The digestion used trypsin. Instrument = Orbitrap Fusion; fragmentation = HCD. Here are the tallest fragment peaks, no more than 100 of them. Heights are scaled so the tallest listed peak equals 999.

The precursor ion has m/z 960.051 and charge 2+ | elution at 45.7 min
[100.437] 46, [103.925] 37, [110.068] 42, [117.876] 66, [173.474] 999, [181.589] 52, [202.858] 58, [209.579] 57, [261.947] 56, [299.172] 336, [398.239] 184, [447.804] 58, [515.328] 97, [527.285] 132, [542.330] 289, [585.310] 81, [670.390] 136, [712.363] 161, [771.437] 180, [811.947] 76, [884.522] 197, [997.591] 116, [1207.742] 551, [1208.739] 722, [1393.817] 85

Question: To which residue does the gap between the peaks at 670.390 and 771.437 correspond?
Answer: The observed gap, 101.047, agrees with the residue mass of threonine (T), 101.048.

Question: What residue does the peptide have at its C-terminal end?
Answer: K, lysine.

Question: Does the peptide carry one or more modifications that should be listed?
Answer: Nope.

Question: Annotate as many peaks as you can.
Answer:
542.330: y5
670.390: y7
771.437: y8
884.522: y9
1207.742: y12
299.172: b3
398.239: b4
527.285: b5
712.363: b7
1208.739: y12 M+1

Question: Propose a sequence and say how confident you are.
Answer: AVQVEGQPIILTGAPALNK [99%]

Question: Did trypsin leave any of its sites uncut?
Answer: There are none.

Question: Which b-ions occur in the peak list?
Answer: b3, b4, b5 and b7.

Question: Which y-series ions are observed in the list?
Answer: y5, y7, y8, y9 and y12.

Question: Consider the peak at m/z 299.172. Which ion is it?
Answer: m/z 299.172 corresponds to b3, i.e. the first 3 residues (AVQ), charge 1+.